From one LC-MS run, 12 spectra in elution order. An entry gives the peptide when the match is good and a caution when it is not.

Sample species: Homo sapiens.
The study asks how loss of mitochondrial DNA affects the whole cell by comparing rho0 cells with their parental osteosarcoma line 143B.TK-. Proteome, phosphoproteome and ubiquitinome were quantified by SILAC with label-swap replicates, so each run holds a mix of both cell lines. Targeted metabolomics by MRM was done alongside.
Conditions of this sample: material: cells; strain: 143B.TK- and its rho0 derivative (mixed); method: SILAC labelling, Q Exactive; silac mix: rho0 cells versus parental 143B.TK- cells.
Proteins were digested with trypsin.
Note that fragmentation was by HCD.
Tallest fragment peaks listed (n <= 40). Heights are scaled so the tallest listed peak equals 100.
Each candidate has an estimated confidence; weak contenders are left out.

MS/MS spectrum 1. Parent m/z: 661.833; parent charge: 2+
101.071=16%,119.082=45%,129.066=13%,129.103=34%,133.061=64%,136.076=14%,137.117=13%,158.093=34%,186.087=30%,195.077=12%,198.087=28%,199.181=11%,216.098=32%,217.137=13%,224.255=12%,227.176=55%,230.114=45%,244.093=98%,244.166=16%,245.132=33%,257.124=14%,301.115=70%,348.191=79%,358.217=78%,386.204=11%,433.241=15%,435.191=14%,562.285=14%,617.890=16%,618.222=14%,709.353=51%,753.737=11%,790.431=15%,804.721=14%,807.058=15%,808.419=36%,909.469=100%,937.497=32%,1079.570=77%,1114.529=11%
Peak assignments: 433.24: y4; 562.29: y5; 709.35: y6; 808.42: y7; 909.47: y8; 1079.57: y10; 244.09: b2; 301.12: b3; 129.10: y1-H2O; 216.10: a2; 348.19: int(TVF); 435.19: int(FETG); 101.07: imm. Q
First choice: NQ(+0.98)GLTVFETGQK
P(correct): 55%
Other possibilities: N(+0.98)QGLTVFETGQK (45%)
Positional isomers that this scan does not fully resolve.
Species: Homo sapiens

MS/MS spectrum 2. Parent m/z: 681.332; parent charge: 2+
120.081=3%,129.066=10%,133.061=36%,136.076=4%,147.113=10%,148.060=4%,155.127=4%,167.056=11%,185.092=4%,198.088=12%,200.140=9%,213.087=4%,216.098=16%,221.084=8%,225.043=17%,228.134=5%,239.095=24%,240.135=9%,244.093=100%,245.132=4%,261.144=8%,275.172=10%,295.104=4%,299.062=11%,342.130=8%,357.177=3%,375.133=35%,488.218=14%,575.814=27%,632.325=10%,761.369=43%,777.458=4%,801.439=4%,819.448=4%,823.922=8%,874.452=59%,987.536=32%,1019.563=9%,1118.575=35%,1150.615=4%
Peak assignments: 147.11: y1; 275.17: y2; 632.33: y5; 761.37: y6; 874.45: y7; 987.54: y8; 1118.58: y9; 244.09: b2; 375.13: b3; 488.22: b4; 216.10: a2; 200.14: int(VQ-CO); 228.13: int(VQ); 245.13: int(ML); 357.18: int(EVQ)
First choice: NQ(+0.98)MLIEEEVQK
P(correct): 50%
Other possibilities: N(+0.98)QMLIEEEVQK (50%)
Positional isomers that this scan does not fully resolve.
Species: Homo sapiens

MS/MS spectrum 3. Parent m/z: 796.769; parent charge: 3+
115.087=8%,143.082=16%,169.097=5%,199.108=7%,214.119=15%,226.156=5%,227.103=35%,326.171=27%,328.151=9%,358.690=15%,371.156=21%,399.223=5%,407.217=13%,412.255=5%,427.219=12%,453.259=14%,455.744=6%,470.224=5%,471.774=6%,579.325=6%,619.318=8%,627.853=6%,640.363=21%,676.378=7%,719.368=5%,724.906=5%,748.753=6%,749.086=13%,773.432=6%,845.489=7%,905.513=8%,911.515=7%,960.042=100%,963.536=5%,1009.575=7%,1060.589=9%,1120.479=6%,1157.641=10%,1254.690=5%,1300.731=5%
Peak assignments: 412.26: y4; 905.51: y9; 453.26: y9(2+); 1300.73: y14; 911.52: y19(2+); 960.04: y20(2+); 1009.58: y21(2+); 748.75: y23(3+); 371.16: b3; 470.22: b4; 226.16: y2-H2O; 214.12: a2; 326.17: int(PEV); 749.09: y23(3+) M+1
First choice: (+43.01)-TPEVPPAQPKPGVAAPPEVAPAPK
P(correct): 90%
Calculated mass: 2387.2849 Da; Species: Homo sapiens

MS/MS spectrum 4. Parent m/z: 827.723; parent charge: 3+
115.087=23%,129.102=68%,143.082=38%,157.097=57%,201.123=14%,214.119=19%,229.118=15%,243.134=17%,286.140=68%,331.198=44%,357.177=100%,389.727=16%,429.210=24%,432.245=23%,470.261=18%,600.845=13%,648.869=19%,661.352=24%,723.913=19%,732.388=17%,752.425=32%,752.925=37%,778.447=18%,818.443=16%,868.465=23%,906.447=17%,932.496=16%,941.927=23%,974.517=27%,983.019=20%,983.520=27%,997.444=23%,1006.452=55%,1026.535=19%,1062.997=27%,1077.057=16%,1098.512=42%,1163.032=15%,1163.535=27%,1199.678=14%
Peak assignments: 331.20: y3; 432.25: y4; 661.35: y7; 732.39: y8; 906.45: y10; 941.93: y19(2+); 1006.45: y20(2+); 1063.00: y21(2+); 1098.51: y22(2+); 1163.03: y23(2+); 157.10: b1; 286.14: b2; 357.18: b3; 470.26: b4; 997.44: b9-H2O; 129.10: a1; 115.09: int(AA-CO); 143.08: int(AA); 243.13: int(IE); 1163.54: y23(2+) M+1
First choice: (+43.01)-LEAIEDDSVKETDSSSASAATPSK
P(correct): 90%
Calculated mass: 2480.1402 Da; Species: Homo sapiens

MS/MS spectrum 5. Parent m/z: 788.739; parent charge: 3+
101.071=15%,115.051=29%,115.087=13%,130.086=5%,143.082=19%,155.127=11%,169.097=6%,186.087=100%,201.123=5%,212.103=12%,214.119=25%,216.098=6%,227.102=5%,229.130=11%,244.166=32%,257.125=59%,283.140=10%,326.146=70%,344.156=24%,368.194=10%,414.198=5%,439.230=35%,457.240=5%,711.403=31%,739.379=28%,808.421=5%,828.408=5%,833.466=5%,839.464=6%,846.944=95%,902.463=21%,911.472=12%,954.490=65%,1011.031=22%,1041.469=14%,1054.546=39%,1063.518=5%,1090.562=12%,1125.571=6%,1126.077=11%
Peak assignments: 244.17: y2; 711.40: y6; 839.46: y7; 846.94: y14(2+); 954.49: y16(2+); 1011.03: y17(2+); 1054.55: y18(2+); 115.05: b1; 186.09: b2; 257.13: b3; 344.16: b4; 457.24: b5; 130.09: y1-NH3; 902.46: y15-NH3(2+); 326.15: b4-H2O; 439.23: b5-H2O; 229.13: a3; 115.09: int(AA-CO); 143.08: int(AA); 201.12: int(SL); 216.10: int(SQ); 227.10: int(PE); 101.07: imm. Q
First choice: (+43.01)-AAASLSQPEEEQKLQPELQPK
P(correct): 90%
Calculated mass: 2363.1969 Da; Species: Homo sapiens

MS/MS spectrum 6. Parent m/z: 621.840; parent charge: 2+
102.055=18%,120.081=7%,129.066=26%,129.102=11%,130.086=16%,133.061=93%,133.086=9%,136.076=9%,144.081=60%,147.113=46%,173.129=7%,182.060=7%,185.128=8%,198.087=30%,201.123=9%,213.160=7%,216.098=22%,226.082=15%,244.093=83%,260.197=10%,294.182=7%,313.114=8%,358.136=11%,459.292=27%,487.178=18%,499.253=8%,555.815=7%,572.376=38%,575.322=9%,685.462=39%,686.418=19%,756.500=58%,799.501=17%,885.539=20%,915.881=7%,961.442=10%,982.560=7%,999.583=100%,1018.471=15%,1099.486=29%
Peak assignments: 147.11: y1; 260.20: y2; 459.29: y4; 572.38: y5; 685.46: y6; 756.50: y7; 885.54: y8; 999.58: y9; 244.09: b2; 358.14: b3; 487.18: b4; 129.10: y1-H2O; 130.09: y1-NH3; 982.56: y9-NH3; 555.82: y10-NH3(2+); 226.08: b2-H2O; 216.10: a2; 185.13: int(AL); 102.06: imm. E
First choice: N(+0.98)QNEALLQAIK
P(correct): 80%
Other possibilities: NQ(+0.98)NEALLQAIK (20%)
Positional isomers that this scan does not fully resolve.
Species: Homo sapiens

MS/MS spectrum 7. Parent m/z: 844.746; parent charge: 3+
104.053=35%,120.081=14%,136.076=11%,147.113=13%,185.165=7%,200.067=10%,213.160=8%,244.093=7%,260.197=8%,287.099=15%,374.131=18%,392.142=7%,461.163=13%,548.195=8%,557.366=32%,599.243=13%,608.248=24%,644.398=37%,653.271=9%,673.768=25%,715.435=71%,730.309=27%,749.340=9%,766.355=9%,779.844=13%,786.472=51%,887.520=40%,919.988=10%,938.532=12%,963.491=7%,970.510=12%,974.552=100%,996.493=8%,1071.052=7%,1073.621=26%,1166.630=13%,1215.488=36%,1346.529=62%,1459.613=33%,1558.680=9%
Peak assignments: 147.11: y1; 260.20: y2; 557.37: y5; 644.40: y6; 715.44: y7; 786.47: y8; 887.52: y9; 974.55: y10; 1073.62: y11; 919.99: y18(2+); 1071.05: y21(2+); 392.14: b4; 1215.49: b12; 608.25: b12(2+); 1346.53: b13; 673.77: b13(2+); 1459.61: b14; 730.31: b14(2+); 1558.68: b15; 779.84: b15(2+); 200.07: b2-H2O; 287.10: b3-H2O; 374.13: b4-H2O; 461.16: b5-H2O; 548.20: b6-H2O; 599.24: b12-H2O(2+); 185.17: int(LV-CO); 213.16: int(LV); 653.27: int(PEHSAM); 104.05: imm. M
First choice: (+43.01)-SSSSSSQPEHSAMLVSTAASPSLIK
P(correct): 99%
Calculated mass: 2531.2173 Da; Species: Homo sapiens

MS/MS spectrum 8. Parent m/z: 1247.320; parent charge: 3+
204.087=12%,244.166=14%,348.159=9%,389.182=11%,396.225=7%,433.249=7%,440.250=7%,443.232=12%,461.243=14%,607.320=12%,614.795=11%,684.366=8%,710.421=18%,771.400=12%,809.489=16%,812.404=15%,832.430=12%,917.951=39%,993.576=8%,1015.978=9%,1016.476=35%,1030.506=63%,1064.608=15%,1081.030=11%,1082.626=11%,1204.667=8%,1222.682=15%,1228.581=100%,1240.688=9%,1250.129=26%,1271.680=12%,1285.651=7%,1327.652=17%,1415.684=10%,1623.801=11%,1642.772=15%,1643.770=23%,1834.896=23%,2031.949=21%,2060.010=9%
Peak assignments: 244.17: y2; 684.37: y6; 771.40: y7; 1228.58: y12; 614.80: y12(2+); 1327.65: y13; 1623.80: y16; 812.40: y16(2+); 1834.90: y18; 917.95: y18(2+); 2060.01: y21; 1030.51: y21(2+); 1081.03: y22(2+); 1250.13: y25(2+); 1285.65: y26(2+); 710.42: b6; 809.49: b7; 1082.63: b10; 1240.69: b12; 993.58: b9-H2O; 1064.61: b10-H2O; 1222.68: b12-H2O; 396.23: int(PAQV); 440.25: int(PLQT); 607.32: int(PNPAQV)
First choice: LIQQQVVTTASAPLQTPGAPNPAQVPASSDSPSQQPK with an M+1 precursor
P(correct): 90%
Calculated mass: 3737.9224 Da; Species: Homo sapiens

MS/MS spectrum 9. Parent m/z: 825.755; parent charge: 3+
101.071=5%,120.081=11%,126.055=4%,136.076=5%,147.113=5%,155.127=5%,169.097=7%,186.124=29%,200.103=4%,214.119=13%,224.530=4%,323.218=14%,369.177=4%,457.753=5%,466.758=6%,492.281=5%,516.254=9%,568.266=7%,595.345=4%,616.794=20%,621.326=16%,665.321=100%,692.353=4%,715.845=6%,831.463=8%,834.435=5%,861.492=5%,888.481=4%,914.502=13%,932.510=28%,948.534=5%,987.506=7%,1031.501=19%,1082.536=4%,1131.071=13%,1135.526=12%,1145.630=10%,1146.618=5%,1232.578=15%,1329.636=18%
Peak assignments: 147.11: y1; 1135.53: y9; 568.27: y9(2+); 1232.58: y10; 616.79: y10(2+); 1329.64: y11; 665.32: y11(2+); 715.85: y12(2+); 1082.54: y19(2+); 1131.07: y20(2+); 214.12: b2; 834.44: b8; 1145.63: b11; 186.12: a2; 492.28: int(PPPSI); 621.33: int(PPPSIE); 101.07: imm. Q; 136.08: imm. Y
First choice: NVPPPSIEPLTPPPQYDEVQEK with an M+1 precursor
P(correct): 90%
Calculated mass: 2473.2377 Da; Species: Homo sapiens

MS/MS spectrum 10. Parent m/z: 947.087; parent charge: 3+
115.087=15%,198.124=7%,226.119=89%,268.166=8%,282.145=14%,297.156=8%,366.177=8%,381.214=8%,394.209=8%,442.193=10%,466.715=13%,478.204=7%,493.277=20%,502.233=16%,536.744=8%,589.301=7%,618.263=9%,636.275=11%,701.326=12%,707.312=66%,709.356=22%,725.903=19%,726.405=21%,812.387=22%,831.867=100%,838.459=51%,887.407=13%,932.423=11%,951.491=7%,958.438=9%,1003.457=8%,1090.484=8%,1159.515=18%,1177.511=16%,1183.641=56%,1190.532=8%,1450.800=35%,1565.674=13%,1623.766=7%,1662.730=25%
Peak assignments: 701.33: y5; 887.41: y6; 958.44: y7; 1190.53: y9; 1565.67: y12; 1662.73: y13; 831.87: y13(2+); 478.20: b5; 636.28: b7; 707.31: b8; 932.42: b10; 466.72: b10(2+); 1003.46: b11; 502.23: b11(2+); 1090.48: b12; 618.26: b7-H2O; 536.74: b12-H2O(2+); 1159.52: b13-H2O; 198.12: int(PQ-CO); 226.12: int(PQ); 282.15: int(SPP); 297.16: int(APQ)
First choice: (-17.03)-QSHAASAAPQASSPPDYTMAWAEYYR
P(correct): 90%
Calculated mass: 2838.2344 Da; Species: Homo sapiens

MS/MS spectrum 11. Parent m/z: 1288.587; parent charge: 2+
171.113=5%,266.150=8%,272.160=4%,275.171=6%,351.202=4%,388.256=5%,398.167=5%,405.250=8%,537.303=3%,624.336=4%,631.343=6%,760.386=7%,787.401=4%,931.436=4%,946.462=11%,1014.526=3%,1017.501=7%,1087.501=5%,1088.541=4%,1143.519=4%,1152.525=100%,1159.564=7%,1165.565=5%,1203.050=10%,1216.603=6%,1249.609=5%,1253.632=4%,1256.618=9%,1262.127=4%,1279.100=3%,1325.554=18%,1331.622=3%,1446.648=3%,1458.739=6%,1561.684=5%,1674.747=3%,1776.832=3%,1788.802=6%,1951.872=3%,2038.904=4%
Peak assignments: 275.17: y2; 388.26: y3; 631.34: y5; 760.39: y6; 946.46: y7; 1017.50: y8; 1088.54: y9; 1216.60: y10; 1331.62: y11; 1446.65: y12; 1561.68: y13; 1674.75: y14; 1788.80: y15; 1951.87: y16; 2038.90: y17; 1152.53: y20(2+); 1203.05: y21(2+); 171.11: b2; 272.16: b3; 537.30: b6; 624.34: b7; 787.40: b8; 1014.53: b10; 1143.52: y20-H2O(2+); 351.20: b4-H2O; 1279.10: parent-H2O(2+); 266.15: int(PPA)
First choice: GLTPPASYNLDDDQAAWENELQK with an M+1 precursor
P(correct): 90%
Calculated mass: 2574.1874 Da; Species: Homo sapiens

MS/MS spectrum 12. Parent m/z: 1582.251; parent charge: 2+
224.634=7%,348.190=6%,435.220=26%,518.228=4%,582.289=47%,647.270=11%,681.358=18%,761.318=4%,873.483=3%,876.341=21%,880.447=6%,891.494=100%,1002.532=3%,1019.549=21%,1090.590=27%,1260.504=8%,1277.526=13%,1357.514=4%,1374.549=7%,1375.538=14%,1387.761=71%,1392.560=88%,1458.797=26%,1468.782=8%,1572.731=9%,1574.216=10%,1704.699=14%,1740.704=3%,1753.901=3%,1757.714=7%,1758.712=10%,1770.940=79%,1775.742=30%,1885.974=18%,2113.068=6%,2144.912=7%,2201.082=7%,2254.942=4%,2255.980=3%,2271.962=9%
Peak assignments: 348.19: y3; 435.22: y4; 582.29: y5; 681.36: y6; 891.49: y8; 1019.55: y9; 1090.59: y10; 1387.76: y13; 1458.80: y14; 1770.94: y17; 1885.97: y18; 518.23: b5; 647.27: b6; 761.32: b7; 876.34: b8; 1277.53: b12; 1392.56: b13; 1704.70: b16; 1775.74: b17; 873.48: y8-H2O; 1002.53: y9-NH3; 1753.90: y17-NH3; 1260.50: b12-NH3; 1374.55: b13-H2O; 1375.54: b13-NH3; 1758.71: b17-NH3; 1572.73: parent-H2O(2+)
First choice: TPSTMENDSSNLDPSQAPSLAQPLVFSNSK with an M+1 precursor
P(correct): 90%
Calculated mass: 3161.4823 Da; Species: Homo sapiens